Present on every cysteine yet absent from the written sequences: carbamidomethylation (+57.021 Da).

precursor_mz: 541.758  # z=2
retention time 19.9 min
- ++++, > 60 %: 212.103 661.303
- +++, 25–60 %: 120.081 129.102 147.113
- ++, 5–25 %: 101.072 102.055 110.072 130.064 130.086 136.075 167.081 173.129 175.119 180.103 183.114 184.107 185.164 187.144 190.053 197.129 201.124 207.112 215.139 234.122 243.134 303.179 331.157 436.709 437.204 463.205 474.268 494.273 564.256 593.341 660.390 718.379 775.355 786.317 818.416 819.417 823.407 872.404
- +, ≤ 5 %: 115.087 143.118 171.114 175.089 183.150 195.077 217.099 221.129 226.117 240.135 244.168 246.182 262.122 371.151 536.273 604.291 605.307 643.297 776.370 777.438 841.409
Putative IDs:
1) (pyro)-QVPNPTCGAR, probability 99%
Mods: cyclisation to pyroglutamate on the N-terminus | Formula: C44H71N15O15S | Monoisotopic mass: 1081.4975 Da | Matched intensity: 28% | Backbone bonds with an ion: 7 of 9 | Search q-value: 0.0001
Fragment matches: y6 (661.303); y1 (175.119); y7 (775.355); y8^2+ (436.709); y4 (463.205); y3 (303.179); y6^2+ (331.157); y5 (564.256); a2 (183.114); y8 (872.404); imm. Q (101.072); y6-18 (643.297)

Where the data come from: The sample comes from Arabidopsis thaliana. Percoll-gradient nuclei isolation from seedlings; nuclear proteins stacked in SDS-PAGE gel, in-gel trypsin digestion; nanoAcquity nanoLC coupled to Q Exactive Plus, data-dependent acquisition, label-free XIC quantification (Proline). The sample: strain: Col-0; material: seedling nuclei; time: 15-day-old seedlings; medium: MS medium with 1% sucrose; extract: nuclear protein extract. Digested with trypsin. The mass spectrometer was Q Exactive Plus.